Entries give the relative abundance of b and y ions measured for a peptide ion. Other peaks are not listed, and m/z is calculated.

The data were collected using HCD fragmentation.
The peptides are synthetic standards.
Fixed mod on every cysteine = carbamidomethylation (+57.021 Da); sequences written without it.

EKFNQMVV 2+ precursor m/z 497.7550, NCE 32
118.086 | 100 [y1]
217.155 | 66 [y2]
258.145 | 13 [b2]
324.161 | 11 [b5(2+)]
389.681 | 5 [b6(2+)]
405.213 | 9 [b3]
519.256 | 13 [b4]
647.315 | 67 [b5]
778.355 | 62 [b6]
877.424 | 13 [b7]

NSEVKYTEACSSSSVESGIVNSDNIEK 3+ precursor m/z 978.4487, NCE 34
147.113 | 37 [y1]
202.082 | 63 [b2]
276.155 | 26 [y2]
331.125 | 63 [b3]
430.193 | 59 [b4]
503.282 | 48 [y4]
618.309 | 33 [y5]
705.341 | 44 [y6]
721.352 | 15 [b6]
819.384 | 93 [y7]
822.399 | 22 [b7]
918.453 | 100 [y8]
951.442 | 22 [b8]
1022.479 | 33 [b9]
1031.537 | 15 [y9]
1088.558 | 63 [y10]
1175.590 | 44 [y11]
1182.510 | 30 [b10]
1304.633 | 48 [y12]
1403.701 | 19 [y13]

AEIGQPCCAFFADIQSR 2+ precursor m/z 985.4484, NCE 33
175.119 | 7 [y1]
201.087 | 45 [b2]
262.151 | 10 [y2]
314.171 | 22 [b3]
371.193 | 15 [b4]
390.210 | 14 [y3]
499.251 | 8 [b5]
503.294 | 49 [y4]
618.321 | 20 [y5]
687.800 | 3 [y11(2+)]
689.358 | 26 [y6]
736.326 | 38 [y12(2+)]
836.426 | 42 [y7]
983.495 | 33 [y8]
1054.532 | 25 [y9]
1214.562 | 27 [y10]
1374.593 | 11 [y11]
1471.646 | 100 [y12]
1656.726 | 3 [y14]

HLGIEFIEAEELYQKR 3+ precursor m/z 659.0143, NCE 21
251.150 | 34 [b2]
418.735 | 4 [y6(2+)]
431.272 | 3 [y3]
470.250 | 3 [b8(2+)]
505.769 | 4 [b9(2+)]
518.775 | 2 [y8(2+)]
583.296 | 2 [y9(2+)]
594.336 | 8 [y4]
697.367 | 3 [b6]
707.420 | 3 [y5]
777.894 | 8 [y12(2+)]
836.462 | 3 [y6]
862.946 | 100 [y14(2+)]
919.488 | 25 [y15(2+)]
939.493 | 3 [b8]
965.505 | 3 [y7]
1036.542 | 3 [y8]
1165.585 | 3 [y9]

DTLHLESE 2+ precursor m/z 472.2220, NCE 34
148.060 | 100 [y1]
217.082 | 45 [b2]
235.092 | 71 [y2]
330.166 | 2 [b3]
355.179 | 2 [b6(2+)]
467.225 | 47 [b4]
580.309 | 23 [b5]
614.278 | 3 [y5]
709.352 | 22 [b6]
727.362 | 4 [y6]
796.384 | 5 [b7]

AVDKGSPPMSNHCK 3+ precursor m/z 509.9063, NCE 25
147.113 | 2 [y1]
171.113 | 25 [b2]
222.605 | 1 [y3(2+)]
279.626 | 3 [y4(2+)]
279.648 | 3 [b6(2+)]
286.140 | 8 [b3]
307.143 | 17 [y2]
323.142 | 16 [y5(2+)]
328.174 | 67 [b7(2+)]
376.701 | 41 [b8(2+)]
414.235 | 2 [b4]
437.189 | 10 [y7(2+)]
442.221 | 2 [b9(2+)]
444.202 | 10 [y3]
471.256 | 2 [b5]
485.715 | 56 [y8(2+)]
529.231 | 5 [y9(2+)]
542.758 | 1 [b11(2+)]
557.742 | 30 [y10(2+)]
558.245 | 26 [y4]
558.288 | 54 [b6]
611.288 | 8 [b12(2+)]
621.790 | 22 [y11(2+)]
645.277 | 73 [y5]
655.341 | 28 [b7]
679.303 | 100 [y12(2+)]
691.303 | 5 [b13(2+)]
728.837 | 8 [y13(2+)]
776.318 | 38 [y6]
873.371 | 40 [y7]
883.434 | 7 [b9]
970.423 | 10 [y8]
1084.509 | 2 [b11]
1114.477 | 3 [y10]

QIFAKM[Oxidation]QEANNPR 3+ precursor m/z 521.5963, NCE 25
242.150 | 10 [b2]
272.172 | 8 [y2]
368.197 | 4 [b6(2+)]
386.215 | 6 [y3]
414.702 | 1 [y7(2+)]
500.258 | 26 [y4]
552.267 | 27 [y9(2+)]
571.295 | 32 [y5]
587.785 | 38 [y10(2+)]
661.320 | 100 [y11(2+)]
700.337 | 10 [y6]
717.862 | 6 [y12(2+)]
735.386 | 1 [b6]
828.396 | 4 [y7]
975.431 | 4 [y8]

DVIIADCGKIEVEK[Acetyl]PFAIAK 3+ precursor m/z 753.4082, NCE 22
147.113 | 9 [y1]
215.103 | 75 [b2]
218.150 | 24 [y2]
328.187 | 100 [b3]
441.271 | 34 [b4]
473.274 | 8 [y8(2+)]
512.308 | 10 [b5]
522.808 | 19 [y9(2+)]
627.335 | 6 [b6]
646.392 | 87 [y6]
657.342 | 6 [b12(2+)]
736.430 | 7 [y13(2+)]
816.498 | 25 [y7]
873.958 | 49 [y15(2+)]
909.477 | 99 [y16(2+)]
945.540 | 39 [y8]
966.019 | 95 [y17(2+)]
972.482 | 8 [b9]
1022.561 | 43 [y18(2+)]
1044.609 | 9 [y9]
1214.609 | 19 [b11]